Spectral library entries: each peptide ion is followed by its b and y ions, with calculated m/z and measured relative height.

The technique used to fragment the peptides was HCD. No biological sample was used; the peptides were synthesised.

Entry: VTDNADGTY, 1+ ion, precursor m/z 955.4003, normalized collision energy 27
201.123(100) = b(2)
283.129(50) = y(2)
316.150(70) = b(3)
430.193(320) = b(4)
455.177(70) = y(4)
501.230(999) = b(5)
526.214(190) = y(5)
616.257(829) = b(6)
673.279(210) = b(7)
755.284(150) = y(7)
774.326(659) = b(8)
856.332(140) = y(8)

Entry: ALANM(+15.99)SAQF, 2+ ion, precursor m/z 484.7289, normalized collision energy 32
166.086(999) = y(1)
185.128(270) = b(2)
256.166(40) = b(3)
294.145(100) = y(2)
365.182(10) = y(3)
370.208(60) = b(4)
517.244(130) = b(5)
604.276(110) = b(6)
675.313(80) = b(7)
803.372(30) = b(8)

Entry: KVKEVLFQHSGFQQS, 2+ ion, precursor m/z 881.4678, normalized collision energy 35
228.171(631) = b(2)
234.108(421) = y(2)
356.266(421) = b(3)
362.167(158) = y(3)
485.308(263) = b(4)
584.377(473) = b(5)
627.354(158) = b(11)(2+)
697.461(315) = b(6)
700.888(263) = b(12)(2+)
764.917(263) = b(13)(2+)
790.348(999) = y(7)
828.946(158) = b(14)(2+)
844.529(263) = b(7)
918.406(158) = y(8)
972.588(368) = b(8)
1065.475(315) = y(9)
1109.647(263) = b(9)
1178.559(368) = y(10)
1277.627(158) = y(11)
1406.670(158) = y(12)

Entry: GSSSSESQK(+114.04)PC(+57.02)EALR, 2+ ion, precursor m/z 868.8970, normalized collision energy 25
175.119(50) = y(1)
288.203(40) = y(2)
359.240(70) = y(3)
648.313(40) = y(5)
709.838(60) = y(11)(2+)
745.366(999) = y(6)
750.290(60) = b(8)
753.354(70) = y(12)(2+)
796.870(120) = y(13)(2+)
840.386(70) = y(14)(2+)
987.504(250) = y(7)
992.428(539) = b(9)
1115.563(130) = y(8)
1202.595(240) = y(9)
1331.637(70) = y(10)
1418.669(40) = y(11)

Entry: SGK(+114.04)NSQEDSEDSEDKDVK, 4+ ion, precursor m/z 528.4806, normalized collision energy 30
145.061(160) = b(2)
147.113(340) = y(1)
246.181(999) = y(2)
294.640(110) = b(5)(2+)
358.670(100) = b(6)(2+)
387.199(190) = b(3)
410.706(90) = y(7)(2+)
423.191(90) = b(7)(2+)
468.219(130) = y(8)(2+)
489.303(110) = y(4)
501.242(150) = b(4)
532.741(110) = y(9)(2+)
576.257(430) = y(10)(2+)
604.330(90) = y(5)
633.770(709) = y(11)(2+)
698.292(749) = y(12)(2+)
820.405(120) = y(7)
862.858(90) = y(15)(2+)
935.432(130) = y(8)

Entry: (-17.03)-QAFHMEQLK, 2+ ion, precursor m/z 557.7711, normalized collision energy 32
147.113(689) = y(1)
183.076(30) = b(2)
260.197(310) = y(2)
364.147(30) = b(6)(2+)
388.255(130) = y(3)
393.202(999) = y(6)(2+)
428.176(30) = b(7)(2+)
466.737(270) = y(7)(2+)
467.204(719) = b(4)
517.298(310) = y(4)
598.244(330) = b(5)
648.339(809) = y(5)
727.287(509) = b(6)
785.397(230) = y(6)
855.345(829) = b(7)
932.466(20) = y(7)
968.429(250) = b(8)

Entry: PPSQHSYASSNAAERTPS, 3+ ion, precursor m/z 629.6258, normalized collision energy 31
203.103(450) = y(2)
274.135(240) = b(5)(2+)
304.150(60) = y(3)
317.651(340) = b(6)(2+)
330.669(40) = y(6)(2+)
399.182(390) = b(7)(2+)
410.203(70) = b(4)
434.701(599) = b(8)(2+)
460.251(180) = y(4)
478.217(230) = b(9)(2+)
521.733(90) = b(10)(2+)
547.262(180) = b(5)
578.755(350) = b(11)(2+)
589.294(559) = y(5)
614.273(380) = b(12)(2+)
627.291(50) = y(12)(2+)
634.294(150) = b(6)
660.331(999) = y(6)
731.368(579) = y(7)
792.363(70) = b(15)(2+)
797.358(130) = b(7)
842.887(180) = b(16)(2+)
845.411(360) = y(8)
868.395(260) = b(8)
895.409(130) = y(17)(2+)
932.443(220) = y(9)
955.427(100) = b(9)
1019.475(250) = y(10)
1042.459(90) = b(10)
1090.512(130) = y(11)
1156.502(40) = b(11)

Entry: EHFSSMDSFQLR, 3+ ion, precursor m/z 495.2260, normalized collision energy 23
175.119(120) = y(1)
208.634(40) = y(3)(2+)
267.109(100) = b(2)
282.169(150) = y(4)(2+)
288.203(310) = y(2)
294.624(10) = b(5)(2+)
325.685(160) = y(5)(2+)
360.145(30) = b(6)(2+)
383.198(70) = y(6)(2+)
414.177(100) = b(3)
416.262(999) = y(3)
417.658(110) = b(7)(2+)
448.718(30) = y(7)(2+)
461.174(100) = b(8)(2+)
501.209(70) = b(4)
534.708(20) = b(9)(2+)
563.330(569) = y(4)
588.241(360) = b(5)
598.737(10) = b(10)(2+)
650.362(579) = y(5)
719.282(170) = b(6)
765.389(569) = y(6)
834.309(260) = b(7)
896.429(20) = y(7)
921.341(180) = b(8)
1068.409(20) = b(9)